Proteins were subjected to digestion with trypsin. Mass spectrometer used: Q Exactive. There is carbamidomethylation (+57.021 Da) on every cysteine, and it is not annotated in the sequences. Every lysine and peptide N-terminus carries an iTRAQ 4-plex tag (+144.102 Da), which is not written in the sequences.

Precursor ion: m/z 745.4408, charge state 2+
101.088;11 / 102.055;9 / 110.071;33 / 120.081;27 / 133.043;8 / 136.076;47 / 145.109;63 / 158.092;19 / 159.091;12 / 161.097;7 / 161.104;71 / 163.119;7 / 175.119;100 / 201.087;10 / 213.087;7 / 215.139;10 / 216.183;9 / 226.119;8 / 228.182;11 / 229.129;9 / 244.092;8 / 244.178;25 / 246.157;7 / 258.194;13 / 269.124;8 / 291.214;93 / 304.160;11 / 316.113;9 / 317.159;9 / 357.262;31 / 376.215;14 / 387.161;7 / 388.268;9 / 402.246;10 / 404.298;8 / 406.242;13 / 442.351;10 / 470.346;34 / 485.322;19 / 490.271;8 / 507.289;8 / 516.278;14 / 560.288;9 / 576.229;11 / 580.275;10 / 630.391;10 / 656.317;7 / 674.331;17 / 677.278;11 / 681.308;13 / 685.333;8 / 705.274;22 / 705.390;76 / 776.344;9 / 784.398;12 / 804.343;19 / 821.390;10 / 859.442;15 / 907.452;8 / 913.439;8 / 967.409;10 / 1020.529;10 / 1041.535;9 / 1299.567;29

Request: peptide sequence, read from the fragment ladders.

At charge 2+, a precursor m/z of 745.4408 gives a neutral mass of 1488.867 Da.

y series (read from the C-terminus; start 19.018, water plus a proton):
y1 291.214: +272.196 = K(+144.10)
y2 406.242: +115.028 = D
y3 507.289: +101.047 = T
y5 705.390: +198.101 = a gap that fits P + T (order open)
y7 907.452: +202.062 = a gap that fits A + M, or D + S (order open)
y8 1020.529: +113.077 = L/I
Going from the last y ion to the whole peptide (MH+): 469.35 = a gap, left open

b ions, from the N-terminus, starting at a proton (1.007):
b1 244.178: +243.171 = V with the terminal +144.10
b2 357.262: +113.084 = L/I
b3 470.346: +113.084 = L/I

So far the sequence reads VLLL[gap 202.062][gap 198.101]TDK, with masses in place of the unread parts. Leu and Ile weigh the same, so both are written L.

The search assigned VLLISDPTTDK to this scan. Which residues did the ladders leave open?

SD accounts for the 202.062 gap (calc. 202.059).
PT accounts for the 198.101 gap (calc. 198.100).
Its calculated mass is 1488.864 Da, and the precursor gives 1488.867.

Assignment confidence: confident, 99%
Fragment matches: cleaved tag = 145.109; a1 = 216.183; b1 = 244.178; y1 = 291.214; b2 = 357.262; y2 = 406.242; a3 = 442.351; b3 = 470.346; y3 = 507.289; y5 = 705.390; y7 = 907.452; y8 = 1020.529